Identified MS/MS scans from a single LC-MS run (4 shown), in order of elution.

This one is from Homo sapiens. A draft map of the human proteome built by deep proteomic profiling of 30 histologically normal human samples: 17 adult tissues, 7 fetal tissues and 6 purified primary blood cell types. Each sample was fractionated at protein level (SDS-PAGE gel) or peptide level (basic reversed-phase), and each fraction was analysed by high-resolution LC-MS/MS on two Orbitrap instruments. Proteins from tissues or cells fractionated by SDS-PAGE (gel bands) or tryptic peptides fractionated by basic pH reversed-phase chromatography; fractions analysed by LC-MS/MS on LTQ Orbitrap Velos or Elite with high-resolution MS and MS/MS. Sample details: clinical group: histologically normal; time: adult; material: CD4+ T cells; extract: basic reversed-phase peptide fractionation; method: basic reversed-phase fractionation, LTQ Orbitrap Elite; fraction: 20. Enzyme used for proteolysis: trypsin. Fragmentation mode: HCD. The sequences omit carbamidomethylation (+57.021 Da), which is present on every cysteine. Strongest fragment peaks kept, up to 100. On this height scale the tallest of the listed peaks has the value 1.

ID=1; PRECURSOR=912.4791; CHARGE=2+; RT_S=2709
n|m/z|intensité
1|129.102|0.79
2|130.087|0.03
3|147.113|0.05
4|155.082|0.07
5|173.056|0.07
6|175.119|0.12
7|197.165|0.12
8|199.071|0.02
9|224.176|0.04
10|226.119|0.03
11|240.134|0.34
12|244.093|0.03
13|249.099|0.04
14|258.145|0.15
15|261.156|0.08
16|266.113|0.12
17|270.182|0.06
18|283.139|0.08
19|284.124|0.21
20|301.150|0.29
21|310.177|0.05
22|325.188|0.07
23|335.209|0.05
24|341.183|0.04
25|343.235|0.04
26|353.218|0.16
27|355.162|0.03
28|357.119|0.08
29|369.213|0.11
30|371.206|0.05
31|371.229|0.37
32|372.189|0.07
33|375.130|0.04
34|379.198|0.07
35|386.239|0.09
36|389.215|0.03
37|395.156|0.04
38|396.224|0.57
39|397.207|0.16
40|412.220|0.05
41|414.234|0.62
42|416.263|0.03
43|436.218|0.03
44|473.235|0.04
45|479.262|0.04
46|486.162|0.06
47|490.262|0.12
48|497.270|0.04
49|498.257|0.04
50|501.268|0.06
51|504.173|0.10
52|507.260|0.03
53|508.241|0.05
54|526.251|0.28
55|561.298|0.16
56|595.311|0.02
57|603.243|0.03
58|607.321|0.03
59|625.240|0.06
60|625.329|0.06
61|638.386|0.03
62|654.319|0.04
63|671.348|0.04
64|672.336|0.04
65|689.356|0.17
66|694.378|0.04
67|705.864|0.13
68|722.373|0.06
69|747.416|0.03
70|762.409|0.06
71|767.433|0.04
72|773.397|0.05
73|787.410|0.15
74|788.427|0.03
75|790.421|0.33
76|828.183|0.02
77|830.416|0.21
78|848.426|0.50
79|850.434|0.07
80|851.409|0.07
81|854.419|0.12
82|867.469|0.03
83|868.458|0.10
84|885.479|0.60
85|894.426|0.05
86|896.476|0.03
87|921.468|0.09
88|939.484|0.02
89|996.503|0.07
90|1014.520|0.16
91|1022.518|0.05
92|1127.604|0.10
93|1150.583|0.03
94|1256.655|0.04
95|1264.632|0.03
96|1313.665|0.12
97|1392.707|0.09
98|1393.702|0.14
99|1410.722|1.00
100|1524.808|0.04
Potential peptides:
* [+43.0058]-EKLPGELEPVQATQNK [almost certain, 99%]
Precursor mass error: +0.6 ppm
Peak labels: 1410.722 y13; 129.102 y1-H2O; 414.234 b3; 885.479 y8; 396.224 b3-H2O; 301.150 b2; 526.251 PGELE internal; 284.124 b2-NH3; 830.416 b15-H2O^2; 689.356 y6; 561.298 y5; 1014.520 y9; 397.207 b3-NH3; 1393.702 y13-NH3; 705.864 y13^2; 1313.665 y12; 490.262 y4; 1127.604 y10; 868.458 y8-NH3; 921.468 b8-H2O; 386.239 a3; 1392.707 y13-H2O; 283.139 b2-H2O; 261.156 y2; 996.503 y9-H2O; 325.188 PVQ internal; 155.082 PG internal; 173.056 b1; 372.189 y3-NH3; 625.329 PVQATQ internal; 762.409 y14^2; 147.113 y1; 773.397 b14-H2O^2; 371.206 y3-H2O; 1256.655 y11; 497.270 PVQAT internal; 671.348 y6-H2O; 672.336 y6-NH3; 473.235 y4-NH3; 867.469 y8-H2O; 389.215 y3; 788.427 y7; 130.087 y1-NH3; 939.484 b8

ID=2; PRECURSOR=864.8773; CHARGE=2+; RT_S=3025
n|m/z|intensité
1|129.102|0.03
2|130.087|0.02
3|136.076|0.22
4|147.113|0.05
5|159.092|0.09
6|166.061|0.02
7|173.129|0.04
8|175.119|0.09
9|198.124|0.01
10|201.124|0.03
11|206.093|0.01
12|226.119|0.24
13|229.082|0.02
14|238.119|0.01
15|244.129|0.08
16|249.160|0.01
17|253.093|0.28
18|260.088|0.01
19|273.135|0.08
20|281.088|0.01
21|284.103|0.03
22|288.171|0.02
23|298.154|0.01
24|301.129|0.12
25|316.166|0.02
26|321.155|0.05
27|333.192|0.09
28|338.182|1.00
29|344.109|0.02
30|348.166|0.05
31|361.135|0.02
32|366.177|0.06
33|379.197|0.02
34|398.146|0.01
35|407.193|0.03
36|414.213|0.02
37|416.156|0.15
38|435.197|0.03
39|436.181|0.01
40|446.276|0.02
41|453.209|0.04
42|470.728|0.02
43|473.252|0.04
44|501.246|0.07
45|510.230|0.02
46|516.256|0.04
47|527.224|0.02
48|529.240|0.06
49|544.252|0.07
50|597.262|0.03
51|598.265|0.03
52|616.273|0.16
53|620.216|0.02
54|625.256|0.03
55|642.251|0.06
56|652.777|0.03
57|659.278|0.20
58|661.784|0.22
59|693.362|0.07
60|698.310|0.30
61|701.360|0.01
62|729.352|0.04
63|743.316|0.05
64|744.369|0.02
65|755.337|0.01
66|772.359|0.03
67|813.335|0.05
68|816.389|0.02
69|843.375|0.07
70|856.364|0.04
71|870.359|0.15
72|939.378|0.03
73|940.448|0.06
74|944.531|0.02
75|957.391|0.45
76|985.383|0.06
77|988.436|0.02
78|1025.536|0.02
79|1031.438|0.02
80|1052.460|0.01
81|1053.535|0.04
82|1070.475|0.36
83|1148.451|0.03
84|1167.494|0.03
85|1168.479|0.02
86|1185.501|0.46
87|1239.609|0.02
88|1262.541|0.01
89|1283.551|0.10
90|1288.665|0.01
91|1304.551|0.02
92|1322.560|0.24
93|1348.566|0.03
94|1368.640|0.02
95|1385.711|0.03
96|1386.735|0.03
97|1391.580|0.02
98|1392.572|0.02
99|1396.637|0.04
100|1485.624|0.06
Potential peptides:
* [+43.0058]-SLYHDISGDTSGDYR [almost certain, 99%]
Precursor mass error: +0.8 ppm
Peak labels: 338.182 y2; 1185.501 y11; 957.391 y9; 1070.475 y10; 698.310 y6; 253.093 HD internal; 1322.560 y12; 226.119 b2-H2O; 136.076 imm Y; 661.784 y12^2; 659.278 b5; 870.359 y8; 416.156 YHD internal; 301.129 YH internal; 175.119 y1; 244.129 b2; 273.135 YH-CO internal; 544.252 b4; 366.177 HDI internal; 529.240 LYHD internal; 1485.624 y13; 743.316 y13^2; 321.155 y2-NH3; 813.335 y7; 173.129 IS-CO internal; 453.209 y3; 516.256 a4; 856.364 p-NH3^2; 772.359 b6; 201.124 IS internal; 939.378 y9-H2O; 435.197 y3-H2O; 407.193 b3; 652.777 y12-H2O^2; 1167.494 y11-H2O; 597.262 y5; 510.230 y4; 527.224 y10-NH3^2; 1392.572 b13 isotope; 1391.580 b13; 1168.479 y11-NH3; 1304.551 y12-H2O; 414.213 LYH internal; 379.197 a3; 1031.438 b9; 361.135 SGDT internal; 744.369 a6; 1052.460 y10-H2O; 260.088 SGD internal; 436.181 y3-NH3

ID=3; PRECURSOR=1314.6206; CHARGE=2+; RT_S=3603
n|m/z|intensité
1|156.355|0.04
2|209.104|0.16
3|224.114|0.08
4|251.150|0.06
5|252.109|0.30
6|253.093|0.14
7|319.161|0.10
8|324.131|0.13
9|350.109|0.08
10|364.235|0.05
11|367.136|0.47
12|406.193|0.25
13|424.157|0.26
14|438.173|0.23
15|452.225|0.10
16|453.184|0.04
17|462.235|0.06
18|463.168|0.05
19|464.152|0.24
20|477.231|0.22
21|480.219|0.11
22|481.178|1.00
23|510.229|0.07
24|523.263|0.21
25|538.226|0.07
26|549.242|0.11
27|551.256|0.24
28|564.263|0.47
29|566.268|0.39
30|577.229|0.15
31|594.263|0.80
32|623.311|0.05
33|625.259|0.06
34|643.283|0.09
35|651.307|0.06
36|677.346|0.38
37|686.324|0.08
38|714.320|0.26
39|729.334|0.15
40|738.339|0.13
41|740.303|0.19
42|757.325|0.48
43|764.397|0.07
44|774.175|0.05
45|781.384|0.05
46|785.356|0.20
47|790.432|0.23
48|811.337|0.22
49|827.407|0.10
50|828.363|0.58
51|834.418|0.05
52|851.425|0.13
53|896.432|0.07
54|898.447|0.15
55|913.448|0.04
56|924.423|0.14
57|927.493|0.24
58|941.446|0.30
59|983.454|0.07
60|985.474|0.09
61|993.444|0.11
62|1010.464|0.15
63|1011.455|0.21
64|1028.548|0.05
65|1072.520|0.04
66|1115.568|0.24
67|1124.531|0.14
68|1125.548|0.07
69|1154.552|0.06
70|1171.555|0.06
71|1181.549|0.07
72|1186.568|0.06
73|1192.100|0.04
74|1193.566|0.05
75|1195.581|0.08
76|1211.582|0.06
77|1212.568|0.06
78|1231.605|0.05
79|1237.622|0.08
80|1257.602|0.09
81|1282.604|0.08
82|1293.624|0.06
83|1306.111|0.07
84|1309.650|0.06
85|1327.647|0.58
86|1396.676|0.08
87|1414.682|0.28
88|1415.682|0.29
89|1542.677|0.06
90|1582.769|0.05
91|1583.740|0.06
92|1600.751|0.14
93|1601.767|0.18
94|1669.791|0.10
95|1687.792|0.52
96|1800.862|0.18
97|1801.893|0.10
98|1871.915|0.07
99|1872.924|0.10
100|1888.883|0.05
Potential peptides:
* [+43.0058]-AHDGGIYAISWSPDSTHLLSASGDK [almost certain, 99%]
Precursor mass error: +0.5 ppm
Peak labels: 481.178 b5; 594.263 b6; 1327.647 y13; 828.363 b8; 1687.792 y16; 757.325 b7; 564.263 y6; 367.136 b3; 566.268 a6; 677.346 y7; 252.109 b2; 941.446 b9; 1415.682 y14 isotope; 1414.682 y14; 424.157 b4; 406.193 y4; 927.493 y9; 1115.568 y11; 790.432 y8; 477.231 y5; 1800.862 y17; 1601.767 y15 isotope; 1010.464 b10-H2O; 729.334 a7; 1600.751 y15; 253.093 HD internal; 1872.924 y18 isotope; 319.161 y3; 1669.791 y16-H2O; 1257.602 y24^2; 224.114 a2; 1396.676 y14-H2O; 1306.111 p-NH3^2; 1871.915 y18; 538.226 PDSTH internal; 251.150 HL internal; 651.307 PDSTHL internal; 1583.740 y15-NH3; 364.235 HLL internal; 463.168 b5-H2O; 453.184 a5; 913.448 a9

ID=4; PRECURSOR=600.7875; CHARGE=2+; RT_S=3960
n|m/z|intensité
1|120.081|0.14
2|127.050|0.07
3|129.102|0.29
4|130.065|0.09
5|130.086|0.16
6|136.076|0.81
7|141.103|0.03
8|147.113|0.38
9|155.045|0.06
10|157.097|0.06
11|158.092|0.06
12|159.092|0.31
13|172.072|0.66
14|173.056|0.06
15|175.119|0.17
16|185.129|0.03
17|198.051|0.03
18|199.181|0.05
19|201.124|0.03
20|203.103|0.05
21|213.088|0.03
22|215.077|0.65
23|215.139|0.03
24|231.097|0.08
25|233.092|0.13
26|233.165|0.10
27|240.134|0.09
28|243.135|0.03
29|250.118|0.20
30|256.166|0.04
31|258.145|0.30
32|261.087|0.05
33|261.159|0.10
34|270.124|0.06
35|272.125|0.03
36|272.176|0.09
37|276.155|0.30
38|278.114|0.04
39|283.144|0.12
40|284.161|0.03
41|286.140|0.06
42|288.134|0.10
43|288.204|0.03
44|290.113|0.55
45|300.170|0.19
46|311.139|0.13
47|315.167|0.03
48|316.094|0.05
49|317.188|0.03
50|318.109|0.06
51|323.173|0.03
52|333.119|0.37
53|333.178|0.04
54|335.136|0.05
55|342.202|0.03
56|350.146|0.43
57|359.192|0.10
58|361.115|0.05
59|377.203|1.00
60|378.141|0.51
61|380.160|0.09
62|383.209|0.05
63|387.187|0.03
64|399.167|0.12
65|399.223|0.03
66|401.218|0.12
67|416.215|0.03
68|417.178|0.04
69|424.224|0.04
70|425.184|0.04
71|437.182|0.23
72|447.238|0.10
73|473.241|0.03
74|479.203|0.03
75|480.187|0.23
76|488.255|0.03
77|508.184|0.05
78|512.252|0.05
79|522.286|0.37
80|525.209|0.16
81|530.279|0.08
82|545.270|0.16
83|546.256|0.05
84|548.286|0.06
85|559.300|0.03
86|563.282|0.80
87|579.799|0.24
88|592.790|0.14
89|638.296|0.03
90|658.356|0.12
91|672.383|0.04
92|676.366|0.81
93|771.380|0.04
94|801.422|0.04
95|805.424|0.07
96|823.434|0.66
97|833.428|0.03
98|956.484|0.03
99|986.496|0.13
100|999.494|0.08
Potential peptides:
* [+43.0058]-GNYFLWTEK [almost certain, 99%]
Precursor mass error: -0.6 ppm
Peak labels: 377.203 y3; 676.366 y5; 136.076 imm Y; 563.282 y4; 823.434 y6; 215.077 b2; 378.141 b3; 350.146 a3; 147.113 y1; 159.092 imm W; 276.155 y2; 258.145 y2-H2O; 129.102 y1-H2O; 250.118 NY-CO internal; 300.170 LW internal; 130.086 y1-NH3; 545.270 y4-H2O; 525.209 b4; 120.081 imm F; 986.496 y7; 311.139 YF internal; 401.218 LWT internal; 283.144 YF-CO internal; 658.356 y5-H2O; 399.167 WTE-H2O internal; 359.192 y3-H2O; 233.165 FL-CO internal; 447.238 FLW internal; 261.159 FL internal; 288.134 WT internal; 272.176 LW-CO internal; 231.097 TE internal; 805.424 y6-H2O; 270.124 WT-H2O internal; 548.286 FLWT internal; 546.256 y4-NH3; 203.103 TE-CO internal; 361.115 b3-NH3; 383.209 LWT-H2O internal; 508.184 b4-NH3; 425.184 NYF internal; 424.224 YFL internal; 417.178 WTE internal; 278.114 NY internal; 198.051 b2-NH3; 213.088 TE-H2O internal; 638.296 b5